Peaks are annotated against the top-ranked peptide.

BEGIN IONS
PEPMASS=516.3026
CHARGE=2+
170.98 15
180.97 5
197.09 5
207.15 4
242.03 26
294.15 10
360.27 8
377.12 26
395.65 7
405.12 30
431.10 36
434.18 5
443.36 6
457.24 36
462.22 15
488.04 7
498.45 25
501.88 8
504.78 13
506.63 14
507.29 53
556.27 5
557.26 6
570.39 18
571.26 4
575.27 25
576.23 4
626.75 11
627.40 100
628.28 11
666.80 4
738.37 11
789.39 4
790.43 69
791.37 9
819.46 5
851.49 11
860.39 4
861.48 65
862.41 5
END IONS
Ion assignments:
294.15	y(2) +LR(+6)
457.24	y(3) +Y
570.39	y(4) +L
627.40	y(5) +G
790.43	y(6) +Y
395.65	y(6) 2+
861.48	y(7) +A
431.10	y(7) 2+
170.98	b(2) +GL
242.03	b(3) +A
405.12	b(4) +Y
462.22	b(5) +G
575.27	b(6) +L
738.37	b(7) +Y
851.49	b(8) +L
557.26	b(6)-H2O
434.18	a(5)
507.29	precursor-H2O 2+
571.26	y(4) 13C
576.23	b(6) 13C
628.28	y(5) 13C
791.37	y(6) 13C
862.41	y(7) 13C
Candidate: GLAYGLYLR(+6)
Conf.: 0.99
Alternatives: none
Mods: a heavy SILAC label on R9 | Formula: C43[13C]6H76N12O12 | Calculated monoisotopic mass: 1030.5907 Da | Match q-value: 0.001 | Source protein: PITH domain-containing protein 1 (PITHD1, Q9GZP4) | Position in protein: 26-34 | Protein's organism: Homo sapiens | Neutral mass: 1030.591 Da | Order taken from the database: G1-L2

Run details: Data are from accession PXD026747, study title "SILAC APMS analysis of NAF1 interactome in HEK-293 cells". organism=Homo sapiens. Conditions of this sample: strain: Flp-In T-REx 293; material: cells; time: 3 h induction. Proteins were cut into peptides with trypsin. Acquisition instrument: LTQ Orbitrap Elite. Fragments were measured at unit resolution, so match them within 0.5 m/z.